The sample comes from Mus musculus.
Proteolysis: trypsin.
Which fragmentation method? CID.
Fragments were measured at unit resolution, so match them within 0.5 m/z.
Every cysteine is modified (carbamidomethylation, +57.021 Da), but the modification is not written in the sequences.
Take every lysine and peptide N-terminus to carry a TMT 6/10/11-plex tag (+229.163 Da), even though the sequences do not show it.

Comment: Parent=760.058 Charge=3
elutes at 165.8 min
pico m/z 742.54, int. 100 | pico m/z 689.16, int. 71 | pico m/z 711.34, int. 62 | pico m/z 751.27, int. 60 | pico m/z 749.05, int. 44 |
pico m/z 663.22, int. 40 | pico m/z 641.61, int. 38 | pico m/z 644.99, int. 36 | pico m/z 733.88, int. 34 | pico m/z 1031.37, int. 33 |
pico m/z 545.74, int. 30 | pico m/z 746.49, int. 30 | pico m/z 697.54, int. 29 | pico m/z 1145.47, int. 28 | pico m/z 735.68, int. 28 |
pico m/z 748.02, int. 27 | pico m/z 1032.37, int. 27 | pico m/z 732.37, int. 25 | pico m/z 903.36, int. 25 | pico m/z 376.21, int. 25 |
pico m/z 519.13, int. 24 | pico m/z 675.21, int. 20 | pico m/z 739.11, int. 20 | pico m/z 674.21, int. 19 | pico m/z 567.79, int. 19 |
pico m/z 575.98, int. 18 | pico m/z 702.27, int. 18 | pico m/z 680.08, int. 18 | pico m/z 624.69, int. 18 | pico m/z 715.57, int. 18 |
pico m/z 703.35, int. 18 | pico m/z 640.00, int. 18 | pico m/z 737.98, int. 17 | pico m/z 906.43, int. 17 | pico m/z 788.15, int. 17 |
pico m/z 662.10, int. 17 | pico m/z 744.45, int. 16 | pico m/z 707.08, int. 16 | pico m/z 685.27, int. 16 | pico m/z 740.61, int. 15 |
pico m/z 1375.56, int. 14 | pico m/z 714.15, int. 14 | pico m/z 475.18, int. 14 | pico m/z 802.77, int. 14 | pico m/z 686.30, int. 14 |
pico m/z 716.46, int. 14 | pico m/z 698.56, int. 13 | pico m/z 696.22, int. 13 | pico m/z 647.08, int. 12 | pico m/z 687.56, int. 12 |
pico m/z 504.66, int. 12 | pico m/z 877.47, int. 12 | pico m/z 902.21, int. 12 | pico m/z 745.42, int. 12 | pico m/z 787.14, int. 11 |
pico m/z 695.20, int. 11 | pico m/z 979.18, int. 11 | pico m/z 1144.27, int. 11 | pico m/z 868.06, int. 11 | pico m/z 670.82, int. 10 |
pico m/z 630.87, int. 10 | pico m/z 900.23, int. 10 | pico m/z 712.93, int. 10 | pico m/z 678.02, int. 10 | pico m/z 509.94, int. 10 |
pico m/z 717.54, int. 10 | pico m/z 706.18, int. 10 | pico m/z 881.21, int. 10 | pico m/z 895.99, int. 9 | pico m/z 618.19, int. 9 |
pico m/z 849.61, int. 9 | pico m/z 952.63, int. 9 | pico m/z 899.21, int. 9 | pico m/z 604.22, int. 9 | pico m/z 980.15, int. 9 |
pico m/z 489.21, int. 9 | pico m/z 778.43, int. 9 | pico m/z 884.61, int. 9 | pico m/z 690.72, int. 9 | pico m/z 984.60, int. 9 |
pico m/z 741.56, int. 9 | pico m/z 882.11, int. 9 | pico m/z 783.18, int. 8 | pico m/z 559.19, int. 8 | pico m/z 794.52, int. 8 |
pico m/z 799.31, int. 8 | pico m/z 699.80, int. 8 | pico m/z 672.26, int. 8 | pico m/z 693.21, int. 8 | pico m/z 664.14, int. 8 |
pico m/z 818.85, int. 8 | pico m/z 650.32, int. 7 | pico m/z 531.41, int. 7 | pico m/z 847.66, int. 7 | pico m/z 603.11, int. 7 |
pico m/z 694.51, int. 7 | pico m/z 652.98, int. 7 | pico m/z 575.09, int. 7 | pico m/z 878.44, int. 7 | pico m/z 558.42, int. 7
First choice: ASLSDLT[+79.9663]HLEDIEGLTVR
Assignment confidence: 75%
Alternatives: AS[+79.9663]LSDLTHLEDIEGLTVR (prob. 20%); ASLS[+79.9663]DLTHLEDIEGLTVR (prob. 5%)
Protein match: E3 ubiquitin-protein ligase rififylin (Rffl, Q6ZQM0); Position in protein: 253-270; Taxon: Mus musculus; Measured neutral mass: 2277.152 Da
Annotation, taking the likeliest candidate: {"b8++": 567.79, "b9-H3PO4++": 575.09, "b10-H3PO4++": 640.00, "y11++": 641.61, "y6": 674.21, "b5-H2O": 685.27, "b10++": 689.16, "b11++": 746.49, "b12++": 802.77, "b13-H3PO4++": 818.85, "b14++": 895.99, "y8": 902.21, "b15-H3PO4++": 903.36, "b15++": 952.63, "y9": 1031.37, "y9 13C": 1032.37}